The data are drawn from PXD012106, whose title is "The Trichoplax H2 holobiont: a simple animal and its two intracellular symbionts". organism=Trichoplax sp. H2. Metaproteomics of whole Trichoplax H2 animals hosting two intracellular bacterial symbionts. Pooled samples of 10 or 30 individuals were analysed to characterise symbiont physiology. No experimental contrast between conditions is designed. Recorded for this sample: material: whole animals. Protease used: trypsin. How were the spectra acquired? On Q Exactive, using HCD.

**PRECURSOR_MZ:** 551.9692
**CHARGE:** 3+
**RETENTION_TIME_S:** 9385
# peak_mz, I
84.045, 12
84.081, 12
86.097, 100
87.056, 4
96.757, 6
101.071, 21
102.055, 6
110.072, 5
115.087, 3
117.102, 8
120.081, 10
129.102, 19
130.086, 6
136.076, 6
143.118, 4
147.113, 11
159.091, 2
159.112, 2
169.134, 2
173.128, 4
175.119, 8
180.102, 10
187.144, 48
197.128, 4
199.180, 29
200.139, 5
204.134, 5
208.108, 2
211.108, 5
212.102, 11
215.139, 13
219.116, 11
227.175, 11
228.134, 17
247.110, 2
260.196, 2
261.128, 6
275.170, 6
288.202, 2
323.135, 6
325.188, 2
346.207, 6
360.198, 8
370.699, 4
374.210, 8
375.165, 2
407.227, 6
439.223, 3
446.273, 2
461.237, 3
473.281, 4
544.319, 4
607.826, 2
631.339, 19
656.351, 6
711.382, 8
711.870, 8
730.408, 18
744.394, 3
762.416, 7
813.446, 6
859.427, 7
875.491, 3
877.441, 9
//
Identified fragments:
y1 175.119
y3 360.198
y4 473.281
y5 544.319
y7 744.394
y8 859.427
y11^2+ 607.826
y12^2+ 656.351
b2 215.139
y13-H2O^2+ 711.382
y13-NH3^2+ 711.870
b2-H2O 197.128
b3-H2O 325.188
a2 187.144
imm(E-H2O) 84.045
imm(K-NH3) 84.081
imm(L/I) 86.097
imm(N) 87.056
imm(Q) 101.071
imm(E) 102.055
Possible sequences:
1. TIQPNLKDAEALANR	0.99
Elemental formula: C70H120N22O24; Calculated mass: 1652.8846 Da; Explained intensity: 47%; Cleavages seen: 9 of 14; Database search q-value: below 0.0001; From protein: Death domain-containing protein (TRIADDRAFT_24276, B3RVS2); Residues: 89-103; Order not shown by the fragments: T1-I2, N5-K7, A9-E10, A13-N14